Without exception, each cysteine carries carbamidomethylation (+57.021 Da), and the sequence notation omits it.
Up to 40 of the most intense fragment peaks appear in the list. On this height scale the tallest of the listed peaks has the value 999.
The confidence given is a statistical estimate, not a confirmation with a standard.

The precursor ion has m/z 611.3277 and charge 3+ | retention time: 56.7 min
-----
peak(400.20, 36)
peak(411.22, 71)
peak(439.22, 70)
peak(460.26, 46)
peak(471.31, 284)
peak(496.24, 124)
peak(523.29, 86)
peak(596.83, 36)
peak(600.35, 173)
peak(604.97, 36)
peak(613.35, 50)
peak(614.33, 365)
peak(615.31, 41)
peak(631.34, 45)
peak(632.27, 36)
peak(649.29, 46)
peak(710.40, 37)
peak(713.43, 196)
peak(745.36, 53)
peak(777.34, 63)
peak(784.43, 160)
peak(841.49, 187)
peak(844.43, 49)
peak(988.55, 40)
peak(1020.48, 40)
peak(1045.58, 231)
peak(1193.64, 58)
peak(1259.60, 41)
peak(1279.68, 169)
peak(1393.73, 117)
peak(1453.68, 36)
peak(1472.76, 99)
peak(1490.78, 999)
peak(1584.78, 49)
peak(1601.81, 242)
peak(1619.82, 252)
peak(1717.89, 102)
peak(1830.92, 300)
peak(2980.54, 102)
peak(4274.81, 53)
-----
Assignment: LVEPNSFGFQIEPAKR
Chance of being right: 99%
Not ruled out: none in contention
Modifications: none
Error: -0.9 ppm
Cleavages seen: 11 of 15
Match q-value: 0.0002
Source protein: PDZ domain-containing protein (EDS130_LOCUS36568, A0A814RKX7)
Protein positions: 221-236
Observed mass: 1830.961 Da
Residues whose order the peaks leave open: L1-V2, P13-R16
Peak labels:
internal-IEPA: 411.22
y4: 471.31
y9²⁺: 523.29
y10²⁺: 596.83
y5: 600.35
y11-H2O²⁺: 631.34
y6: 713.43
y7: 841.49
b8: 844.43
y8: 988.55
y9: 1045.58
y11: 1279.68
y12: 1393.73
y13-H2O: 1472.76
y13: 1490.78
y14-H2O: 1601.81
y14: 1619.82

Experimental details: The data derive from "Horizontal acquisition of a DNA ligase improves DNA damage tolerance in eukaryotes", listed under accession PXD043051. Taxon: Adineta vaga. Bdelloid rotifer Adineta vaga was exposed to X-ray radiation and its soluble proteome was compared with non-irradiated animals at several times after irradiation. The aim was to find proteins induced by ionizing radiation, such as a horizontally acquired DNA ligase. Recorded for this sample: material: whole animal soluble protein extract. Proteins were digested with trypsin. Mass spectrometer: timsTOF Pro.